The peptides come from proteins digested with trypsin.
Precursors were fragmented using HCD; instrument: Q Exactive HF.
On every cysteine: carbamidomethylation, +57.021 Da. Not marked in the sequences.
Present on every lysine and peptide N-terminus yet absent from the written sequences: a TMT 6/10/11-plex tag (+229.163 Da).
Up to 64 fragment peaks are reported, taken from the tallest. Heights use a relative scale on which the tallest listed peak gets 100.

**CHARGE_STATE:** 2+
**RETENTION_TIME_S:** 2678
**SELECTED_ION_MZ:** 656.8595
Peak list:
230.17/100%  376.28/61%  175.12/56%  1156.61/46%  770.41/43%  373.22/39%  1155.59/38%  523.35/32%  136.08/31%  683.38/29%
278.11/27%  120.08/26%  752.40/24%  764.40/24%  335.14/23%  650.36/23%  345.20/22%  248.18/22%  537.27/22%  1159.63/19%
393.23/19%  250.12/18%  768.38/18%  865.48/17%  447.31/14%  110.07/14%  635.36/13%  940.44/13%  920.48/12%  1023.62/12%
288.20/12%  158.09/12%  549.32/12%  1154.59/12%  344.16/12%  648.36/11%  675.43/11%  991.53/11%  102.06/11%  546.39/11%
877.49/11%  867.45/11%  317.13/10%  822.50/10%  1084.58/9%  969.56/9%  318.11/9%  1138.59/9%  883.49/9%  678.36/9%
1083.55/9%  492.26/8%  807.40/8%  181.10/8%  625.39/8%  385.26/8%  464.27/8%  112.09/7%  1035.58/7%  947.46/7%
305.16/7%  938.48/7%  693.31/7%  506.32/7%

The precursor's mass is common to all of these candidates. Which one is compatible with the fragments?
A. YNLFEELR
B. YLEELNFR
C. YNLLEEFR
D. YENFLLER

Chosen: B (YLEELNFR).

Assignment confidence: confident
Fragment ions:
m/z 230.17: intact tag
m/z 175.12: y1+
m/z 136.08: imm. Y
m/z 120.08: imm. F
m/z 764.40: b4+
m/z 393.23: b1+
m/z 635.36: b3+
m/z 920.48: y7+
m/z 158.09: y1-NH3+
m/z 549.32: y4+
m/z 991.53: b6+
m/z 102.06: imm. E
m/z 877.49: b5+
m/z 1138.59: b7+
m/z 678.36: y5+
m/z 807.40: y6+
m/z 112.09: imm. R-NH3
m/z 305.16: y2-NH3+
m/z 506.32: b2+
Probably mixed in: DFFEVAK, charge 2, m/z 657.38; its peaks: y1+ 376.28, y2+ 447.31, b2+ 492.26, y3+ 546.39, y4+ 675.43, b4+ 768.38, y5+ 822.50, b5+ 867.45, b6+ 938.48, y6+ 969.56